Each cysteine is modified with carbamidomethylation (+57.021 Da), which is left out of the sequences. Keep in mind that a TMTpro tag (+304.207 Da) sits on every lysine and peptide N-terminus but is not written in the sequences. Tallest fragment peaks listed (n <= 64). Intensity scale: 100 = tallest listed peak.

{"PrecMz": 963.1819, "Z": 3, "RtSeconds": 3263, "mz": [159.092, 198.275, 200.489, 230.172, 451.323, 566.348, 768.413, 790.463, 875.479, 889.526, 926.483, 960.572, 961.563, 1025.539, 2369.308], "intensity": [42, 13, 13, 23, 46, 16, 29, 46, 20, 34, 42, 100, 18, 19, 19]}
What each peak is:
| m/z | ion |
|---|---|
| 451.323 | y1+ +K |
| 566.348 | y2+ +D |
| 768.413 | y4+ +SD |
| 926.483 | y6+ +SA |
| 1025.539 | y7+ +V |
| 790.463 | b5+ |
| 889.526 | b6+ +V |
| 960.572 | b7+ +A |
| 159.092 | immonium W |
Peptide: LGISDVAWSSDSNLLVSASDDK
Est. probability: 90%
Could also be: none
Molecular formula: C113[13C]14H205N27[15N]4O44
Precursor error: +4.5 ppm
Share of listed intensity explained: 78%
Cleavages seen: 8 of 21
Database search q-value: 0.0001
Source protein: WD repeat-containing protein 5 (Wdr5, P61965)
Position in protein: 88-109

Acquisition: Species sampled: Mus musculus. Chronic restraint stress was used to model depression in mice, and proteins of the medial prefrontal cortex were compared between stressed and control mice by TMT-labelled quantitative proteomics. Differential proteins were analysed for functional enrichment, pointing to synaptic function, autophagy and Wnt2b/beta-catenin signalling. The sample: material: medial prefrontal cortex. The sample was digested using trypsin. Instrument for these spectra: Orbitrap Fusion Lumos.